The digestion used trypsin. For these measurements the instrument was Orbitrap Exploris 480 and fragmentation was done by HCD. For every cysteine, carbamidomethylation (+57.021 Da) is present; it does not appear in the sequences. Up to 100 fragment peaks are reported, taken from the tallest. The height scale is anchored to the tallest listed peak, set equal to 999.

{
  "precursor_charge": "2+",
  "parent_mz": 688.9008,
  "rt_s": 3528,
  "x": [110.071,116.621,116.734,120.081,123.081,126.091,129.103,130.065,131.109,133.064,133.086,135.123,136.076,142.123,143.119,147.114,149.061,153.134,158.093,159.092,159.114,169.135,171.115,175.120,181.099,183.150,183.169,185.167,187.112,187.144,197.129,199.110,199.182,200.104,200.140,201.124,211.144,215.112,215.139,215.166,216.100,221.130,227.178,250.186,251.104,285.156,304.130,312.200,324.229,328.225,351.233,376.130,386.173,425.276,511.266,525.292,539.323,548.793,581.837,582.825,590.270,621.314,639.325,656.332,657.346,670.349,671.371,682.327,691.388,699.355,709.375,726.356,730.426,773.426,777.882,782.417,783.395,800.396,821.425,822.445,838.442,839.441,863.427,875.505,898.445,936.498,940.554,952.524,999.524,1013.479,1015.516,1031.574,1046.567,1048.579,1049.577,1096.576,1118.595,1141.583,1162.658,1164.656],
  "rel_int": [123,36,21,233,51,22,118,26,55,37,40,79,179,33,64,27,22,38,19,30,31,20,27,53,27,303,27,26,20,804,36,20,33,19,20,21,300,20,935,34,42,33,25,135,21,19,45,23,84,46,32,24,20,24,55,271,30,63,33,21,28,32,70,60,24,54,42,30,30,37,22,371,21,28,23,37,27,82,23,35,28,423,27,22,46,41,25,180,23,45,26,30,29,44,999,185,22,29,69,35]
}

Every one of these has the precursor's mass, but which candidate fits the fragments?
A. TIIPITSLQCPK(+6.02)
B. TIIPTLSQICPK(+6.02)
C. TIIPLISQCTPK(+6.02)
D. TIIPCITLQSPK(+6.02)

Choose C, TIIPLISQCTPK(+6.02). b and y ion matches: 11 for A, 10 for B, 15 for C and 10 for D.

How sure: 99%
Labelled peaks:
y9+: 1049.577
b2+: 215.139
a2+: 187.144
y7+: 839.441
y6+: 726.356
internal-IP-CO: 183.150
internal-IP: 211.144
y9++: 525.292
y8+: 952.524
y2+: 250.186
internal-IIP: 324.229
y1-H2O+: 135.123
y5+: 639.325
y10+: 1162.658
y4+: 511.266
b3+: 328.225
internal-SQ: 216.100
y1+: 153.134
internal-PLISQC: 699.355
b2-H2O+: 197.129
y10++: 581.837
internal-II-CO: 199.182
y5-H2O+: 621.314
y3+: 351.233
y9-H2O+: 1031.574
internal-PLISQ: 539.323
internal-TP-CO: 171.115
internal-TP-H2O: 181.099
internal-II: 227.178
b4+: 425.276
internal-SQC: 376.130
y7-H2O+: 821.425
internal-IS: 201.124
internal-TP: 199.110